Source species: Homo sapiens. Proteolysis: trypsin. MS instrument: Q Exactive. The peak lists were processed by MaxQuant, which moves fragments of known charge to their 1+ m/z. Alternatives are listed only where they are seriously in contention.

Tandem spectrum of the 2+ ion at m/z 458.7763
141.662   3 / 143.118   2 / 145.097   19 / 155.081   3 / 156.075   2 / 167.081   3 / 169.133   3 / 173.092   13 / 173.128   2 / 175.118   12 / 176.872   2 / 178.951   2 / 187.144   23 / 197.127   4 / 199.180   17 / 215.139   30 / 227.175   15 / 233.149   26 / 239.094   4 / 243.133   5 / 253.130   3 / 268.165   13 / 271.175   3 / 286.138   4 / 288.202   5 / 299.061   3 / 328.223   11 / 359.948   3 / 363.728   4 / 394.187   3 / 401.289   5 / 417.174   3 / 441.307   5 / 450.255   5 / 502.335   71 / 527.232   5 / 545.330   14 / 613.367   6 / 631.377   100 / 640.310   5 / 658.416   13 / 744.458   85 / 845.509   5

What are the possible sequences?
1. ATLETLLR (secure)

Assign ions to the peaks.
mz,ion
631.377,y5+
744.458,y6+
502.335,y4+
215.139,int. TL
187.144,int. TL-CO
145.097,a2+
199.180,int. LL-CO
227.175,int. LL
173.092,b2+
268.165,b3-H2O+
175.118,y1+
328.223,int. TLL
613.367,y5-H2O+
243.133,int. LE
401.289,y3+
288.202,y2+
845.509,y7+
363.728,y6-H2O++
197.127,int. TL-H2O
155.081,b2-H2O+
271.175,y2-NH3+

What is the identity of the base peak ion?
The peak at m/z 631.377 is assigned to y5+, which represents the last 5 residues (ETLLR), charge 1+.

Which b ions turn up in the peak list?
b2.

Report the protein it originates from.
Exportin-1 (XPO1, O14980), residues 224 to 231; number of other genes with the same peptide: 1.